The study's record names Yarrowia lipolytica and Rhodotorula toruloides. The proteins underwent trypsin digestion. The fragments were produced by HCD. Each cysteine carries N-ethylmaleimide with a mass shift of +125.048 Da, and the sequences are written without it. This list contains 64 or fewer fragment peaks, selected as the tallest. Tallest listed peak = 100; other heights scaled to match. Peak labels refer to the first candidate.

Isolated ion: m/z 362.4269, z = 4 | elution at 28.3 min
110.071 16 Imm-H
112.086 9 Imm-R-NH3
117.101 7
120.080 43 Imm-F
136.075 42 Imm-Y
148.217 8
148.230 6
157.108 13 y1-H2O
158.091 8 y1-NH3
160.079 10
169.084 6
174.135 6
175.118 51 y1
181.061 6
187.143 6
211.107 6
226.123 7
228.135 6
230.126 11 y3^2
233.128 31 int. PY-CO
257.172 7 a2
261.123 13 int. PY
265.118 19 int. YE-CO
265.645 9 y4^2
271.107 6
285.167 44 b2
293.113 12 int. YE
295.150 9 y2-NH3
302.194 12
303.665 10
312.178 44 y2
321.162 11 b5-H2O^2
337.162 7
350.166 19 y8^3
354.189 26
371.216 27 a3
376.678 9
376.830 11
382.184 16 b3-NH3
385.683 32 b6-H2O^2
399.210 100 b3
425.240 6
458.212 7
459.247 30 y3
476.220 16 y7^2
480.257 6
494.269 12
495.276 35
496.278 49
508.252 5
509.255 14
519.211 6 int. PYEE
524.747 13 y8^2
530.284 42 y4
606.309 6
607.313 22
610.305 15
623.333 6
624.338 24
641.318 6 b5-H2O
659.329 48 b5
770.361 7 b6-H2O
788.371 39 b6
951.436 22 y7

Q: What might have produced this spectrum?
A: RQNPYEEAFHR
How sure: confident
Other possibilities: none